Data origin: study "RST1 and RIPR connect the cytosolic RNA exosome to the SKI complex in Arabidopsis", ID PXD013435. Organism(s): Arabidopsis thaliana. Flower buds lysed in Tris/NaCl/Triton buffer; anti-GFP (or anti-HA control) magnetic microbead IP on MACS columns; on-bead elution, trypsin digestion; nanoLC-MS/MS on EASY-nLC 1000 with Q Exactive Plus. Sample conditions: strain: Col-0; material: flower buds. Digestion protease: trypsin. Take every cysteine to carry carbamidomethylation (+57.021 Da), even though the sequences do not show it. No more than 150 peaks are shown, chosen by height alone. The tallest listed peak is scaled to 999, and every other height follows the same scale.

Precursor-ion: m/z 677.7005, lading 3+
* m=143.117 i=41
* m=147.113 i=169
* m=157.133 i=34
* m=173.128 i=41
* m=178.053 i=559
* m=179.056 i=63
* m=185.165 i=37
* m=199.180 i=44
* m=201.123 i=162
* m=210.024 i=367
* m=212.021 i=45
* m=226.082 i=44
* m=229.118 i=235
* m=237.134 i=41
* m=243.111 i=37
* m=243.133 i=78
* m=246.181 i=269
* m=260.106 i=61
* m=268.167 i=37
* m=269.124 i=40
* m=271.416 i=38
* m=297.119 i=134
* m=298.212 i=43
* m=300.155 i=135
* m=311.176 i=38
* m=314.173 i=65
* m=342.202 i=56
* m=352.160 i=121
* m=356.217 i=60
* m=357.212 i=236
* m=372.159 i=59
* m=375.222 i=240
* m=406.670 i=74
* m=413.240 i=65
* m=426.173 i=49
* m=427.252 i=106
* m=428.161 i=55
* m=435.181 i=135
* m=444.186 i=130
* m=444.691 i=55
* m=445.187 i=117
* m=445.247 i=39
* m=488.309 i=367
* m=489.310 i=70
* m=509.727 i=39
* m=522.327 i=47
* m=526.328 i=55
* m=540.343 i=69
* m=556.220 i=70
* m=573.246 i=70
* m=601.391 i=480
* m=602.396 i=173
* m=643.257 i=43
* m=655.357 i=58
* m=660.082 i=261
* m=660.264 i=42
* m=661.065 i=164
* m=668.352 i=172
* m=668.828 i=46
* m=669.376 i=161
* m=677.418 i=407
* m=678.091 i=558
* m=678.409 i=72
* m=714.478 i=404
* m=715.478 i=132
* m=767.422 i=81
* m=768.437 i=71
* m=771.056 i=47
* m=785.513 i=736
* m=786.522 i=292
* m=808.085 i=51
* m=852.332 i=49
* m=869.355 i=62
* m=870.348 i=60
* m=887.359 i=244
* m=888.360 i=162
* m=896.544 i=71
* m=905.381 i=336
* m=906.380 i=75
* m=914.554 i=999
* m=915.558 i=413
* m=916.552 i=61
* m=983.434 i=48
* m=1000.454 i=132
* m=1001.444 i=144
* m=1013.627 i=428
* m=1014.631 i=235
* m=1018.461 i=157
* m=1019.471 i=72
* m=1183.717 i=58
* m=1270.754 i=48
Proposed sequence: QNAMQSTSGLVEAIILEVK (99%)
Chemical formula: C87H151N23O30S
Explained intensity: 65%
Backbone bonds with an ion: 15 of 18
Measured neutral mass: 2030.080 Da
Order not fixed by the main ion series: Q1-N2, A3-Q5
Identified fragments:
| m/z | ion |
|---|---|
| 914.554 | y(8) |
| 785.513 | y(7) |
| 601.391 | y(5) |
| 1013.627 | y(9) |
| 915.558 | y(8) M+1 |
| 714.478 | y(6) |
| 488.309 | y(4) |
| 905.381 | b(9) |
| 786.522 | y(7) M+1 |
| 246.181 | y(2) |
| 887.359 | b(9)-H2O |
| 375.222 | y(3) |
| 357.212 | y(3)-H2O |
| 1014.631 | y(9) M+1 |
| 229.118 | int VE |
| 602.396 | y(5) M+1 |
| 147.113 | y(1) |
| 888.360 | b(9)-H2O M+1 |
| 201.123 | int VE-CO |
| 1018.461 | b(10) |
| 1001.444 | b(10)-NH3 |
| 300.155 | int VEA |
| 297.119 | b(3)-NH3 |
| 715.478 | y(6) M+1 |
| 1000.454 | b(10)-H2O |
| 445.187 | int NAMQ |
| 427.252 | int EAII |
| 243.133 | int LE |
| 906.380 | b(9) M+1 |
| 1019.471 | b(10) M+1 |
| 896.544 | y(8)-H2O |
| 556.220 | b(5)-NH3 |
| 573.246 | b(5) |
| 489.310 | y(4) M+1 |
| 314.173 | int EAI |
| 413.240 | int LVEA |
| 260.106 | int MQ |
| 356.217 | int ILE |
| 1183.717 | y(11) |
| 342.202 | int LVE |
| 428.161 | b(4)-NH3 |
| 1270.754 | y(12) |
| 226.082 | b(2)-NH3 |
| 643.257 | b(6)-NH3 |
| 298.212 | int AII |
| 660.264 | b(6) |
| 243.111 | b(2) |